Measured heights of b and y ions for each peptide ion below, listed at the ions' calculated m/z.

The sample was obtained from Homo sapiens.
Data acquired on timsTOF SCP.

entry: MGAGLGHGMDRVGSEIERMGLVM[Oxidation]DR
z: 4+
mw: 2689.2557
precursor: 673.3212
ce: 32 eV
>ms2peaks
1) x=189.07; height=0.508; assignment=b2
2) x=260.11; height=1.000; assignment=b3
3) x=317.13; height=0.575; assignment=b4
4) x=430.21; height=0.475; assignment=b5
5) x=437.18; height=0.775; assignment=y3
6) x=497.25; height=0.583; assignment=y8 2+
7) x=542.24; height=0.358; assignment=b11 2+
8) x=618.32; height=0.867; assignment=y10 2+
9) x=620.29; height=0.417; assignment=b13 2+
10) x=681.31; height=0.317; assignment=b8
11) x=706.36; height=0.508; assignment=y6
12) x=726.35; height=0.633; assignment=y12 2+
13) x=728.33; height=0.450; assignment=b15 2+
14) x=804.40; height=0.467; assignment=y14 2+
15) x=837.40; height=0.183; assignment=y7
$$$$

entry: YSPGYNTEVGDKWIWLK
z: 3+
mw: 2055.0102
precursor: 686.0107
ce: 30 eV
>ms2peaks
1) x=251.10; height=0.291; assignment=b2
2) x=260.20; height=0.636; assignment=y2
3) x=446.28; height=1.000; assignment=y3
4) x=494.78; height=0.646; assignment=y7 2+
5) x=559.36; height=0.409; assignment=y4
6) x=572.83; height=0.800; assignment=y9 2+
7) x=745.44; height=0.209; assignment=y5
8) x=826.43; height=0.563; assignment=y13 2+
9) x=854.94; height=0.400; assignment=y14 2+
10) x=873.53; height=0.245; assignment=y6
11) x=903.46; height=0.764; assignment=y15 2+
12) x=946.98; height=0.646; assignment=y16 2+
13) x=1045.58; height=0.100; assignment=y8
$$$$

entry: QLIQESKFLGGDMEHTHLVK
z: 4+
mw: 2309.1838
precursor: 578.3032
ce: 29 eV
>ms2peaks
1) x=242.15; height=0.566; assignment=b2
2) x=246.18; height=0.520; assignment=y2
3) x=355.23; height=0.393; assignment=b3
4) x=359.27; height=0.312; assignment=y3
5) x=367.72; height=1.000; assignment=y6 2+
6) x=483.29; height=0.289; assignment=b4
7) x=496.32; height=0.353; assignment=y4
8) x=497.76; height=0.405; assignment=y8 2+
9) x=583.78; height=0.566; assignment=y10 2+
10) x=597.37; height=0.555; assignment=y5
11) x=612.30; height=0.942; assignment=y11 2+
12) x=612.34; height=0.566; assignment=b5
13) x=668.84; height=0.740; assignment=y12 2+
14) x=699.37; height=0.220; assignment=b6
15) x=734.43; height=0.543; assignment=y6
16) x=742.37; height=0.630; assignment=y13 2+
17) x=806.42; height=0.277; assignment=y14 2+
18) x=849.94; height=0.474; assignment=y15 2+
19) x=863.47; height=0.295; assignment=y7
20) x=914.46; height=0.272; assignment=y16 2+
21) x=994.51; height=0.145; assignment=y8
22) x=1109.54; height=0.116; assignment=y9
23) x=1336.67; height=0.104; assignment=y12
$$$$

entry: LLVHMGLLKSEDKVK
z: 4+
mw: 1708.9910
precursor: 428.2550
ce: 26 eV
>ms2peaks
1) x=374.28; height=1.000; assignment=y3
2) x=463.30; height=0.705; assignment=b4
3) x=618.35; height=0.869; assignment=y5
4) x=651.36; height=0.721; assignment=b6
5) x=705.38; height=0.377; assignment=y6
6) x=833.47; height=0.164; assignment=y7
$$$$